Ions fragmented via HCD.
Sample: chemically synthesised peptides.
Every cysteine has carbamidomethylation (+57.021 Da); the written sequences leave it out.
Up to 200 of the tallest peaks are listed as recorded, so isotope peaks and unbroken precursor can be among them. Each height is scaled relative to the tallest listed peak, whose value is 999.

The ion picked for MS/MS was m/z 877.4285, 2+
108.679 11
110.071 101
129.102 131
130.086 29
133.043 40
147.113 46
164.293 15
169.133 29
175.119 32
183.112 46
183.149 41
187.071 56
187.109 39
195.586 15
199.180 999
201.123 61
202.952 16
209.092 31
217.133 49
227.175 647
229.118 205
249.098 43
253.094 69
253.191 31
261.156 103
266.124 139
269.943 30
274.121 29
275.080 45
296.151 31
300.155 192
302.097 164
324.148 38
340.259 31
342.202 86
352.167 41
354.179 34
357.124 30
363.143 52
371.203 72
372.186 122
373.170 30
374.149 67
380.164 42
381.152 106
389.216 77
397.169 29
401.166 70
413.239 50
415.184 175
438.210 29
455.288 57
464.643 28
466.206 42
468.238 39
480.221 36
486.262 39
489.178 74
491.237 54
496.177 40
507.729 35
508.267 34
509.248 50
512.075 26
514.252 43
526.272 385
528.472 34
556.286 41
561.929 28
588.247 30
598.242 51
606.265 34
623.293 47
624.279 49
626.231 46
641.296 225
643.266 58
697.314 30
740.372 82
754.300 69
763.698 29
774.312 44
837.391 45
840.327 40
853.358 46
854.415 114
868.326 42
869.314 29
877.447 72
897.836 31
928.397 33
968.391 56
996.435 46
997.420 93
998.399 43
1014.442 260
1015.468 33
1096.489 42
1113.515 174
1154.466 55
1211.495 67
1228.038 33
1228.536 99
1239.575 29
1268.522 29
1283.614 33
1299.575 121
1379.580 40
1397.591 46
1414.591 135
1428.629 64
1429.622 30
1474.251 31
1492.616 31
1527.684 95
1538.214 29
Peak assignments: 110.07 immonium H; 129.10 y1-H2O; 130.09 y1-NH3; 133.04 immonium C(cam); 147.11 y1; 187.07 int(DA); 199.18 a2; 201.12 int(LD-CO); 227.18 b2; 229.12 int(LD); 253.09 int(DH); 261.16 y2; 266.12 int(HQ); 275.08 int(CN); 300.16 int(LDA); 302.10 int(DAD); 340.26 b3; 342.20 int(LLD); 371.20 y3-H2O; 372.19 y3-NH3; 374.15 int(VCN); 381.15 int(DHQ); 389.22 y3; 401.17 int(DADV); 413.24 int(LLDA); 415.18 int(LDAD); 455.29 b4; 466.21 int(NVDH); 480.22 int(VDHQ); 489.18 int(DVCN); 507.73 y8++; 509.25 y4-NH3; 526.27 y4; 606.27 y10-NH3++; 623.29 y5-H2O; 624.28 y5-NH3; 641.30 y5; 740.37 y6; 837.39 y7-NH3; 854.42 y7; 996.44 y8-H2O; 997.42 y8-NH3; 1014.44 y8; 1096.49 y9-NH3; 1113.52 y9; 1211.50 y10-NH3; 1228.54 y10; 1299.58 y11; 1397.59 y12-NH3; 1414.59 y12; 1527.68 y13
Sequences that fit: {"LLLDADVCNVDHQNK": 0.99}
Formula: C73H120N22O26S; Theoretical neutral mass: 1752.8465 Da; Precursor error: -2.3 ppm; Share of listed intensity explained: 72%; Backbone bonds with an ion: 13 of 14; Observed mass: 1752.842 Da; Residues the ladder does not order: none